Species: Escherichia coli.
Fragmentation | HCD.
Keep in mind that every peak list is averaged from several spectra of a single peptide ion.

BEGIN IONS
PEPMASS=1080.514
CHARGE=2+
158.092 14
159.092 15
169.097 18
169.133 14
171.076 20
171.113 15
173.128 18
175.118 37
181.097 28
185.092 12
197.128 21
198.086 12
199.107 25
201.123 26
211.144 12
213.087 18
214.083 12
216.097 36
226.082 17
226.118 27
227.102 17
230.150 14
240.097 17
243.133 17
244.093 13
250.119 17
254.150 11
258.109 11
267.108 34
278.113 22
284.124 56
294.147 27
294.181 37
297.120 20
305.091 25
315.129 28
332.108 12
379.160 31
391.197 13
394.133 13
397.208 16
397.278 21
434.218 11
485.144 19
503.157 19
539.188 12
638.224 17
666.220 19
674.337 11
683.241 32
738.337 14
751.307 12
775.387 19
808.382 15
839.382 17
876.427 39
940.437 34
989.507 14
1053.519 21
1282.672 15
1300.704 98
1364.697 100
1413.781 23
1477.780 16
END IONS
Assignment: SGC(cam)TNYLPTLITTSDELM(ox)K (0.90)
Formula: C91H150N22O34S2
Share of listed intensity explained: 42%
Organism: Escherichia coli
Order taken from the database: S1-C3, T4-Y6, P8-L10, S14-L17, M18-K19
Annotated peaks: [(294.147, "y2"), (738.337, "y6"), (839.382, "y7"), (940.437, "y8"), (1053.519, "y9"), (1364.697, "y12"), (1477.780, "y13"), (305.091, "b3"), (683.241, "b6"), (230.150, "y2-CH4SO"), (775.387, "y7-CH4SO"), (876.427, "y8-CH4SO"), (989.507, "y9-CH4SO"), (1300.704, "y12-CH4SO"), (674.337, "y12-NH3^2"), (1413.781, "y13-CH4SO"), (503.157, "b5-NH3"), (666.220, "b6-NH3"), (332.108, "int SDE"), (379.160, "int TNY"), (391.197, "int NYL"), (539.188, "int C(cam)TNY")]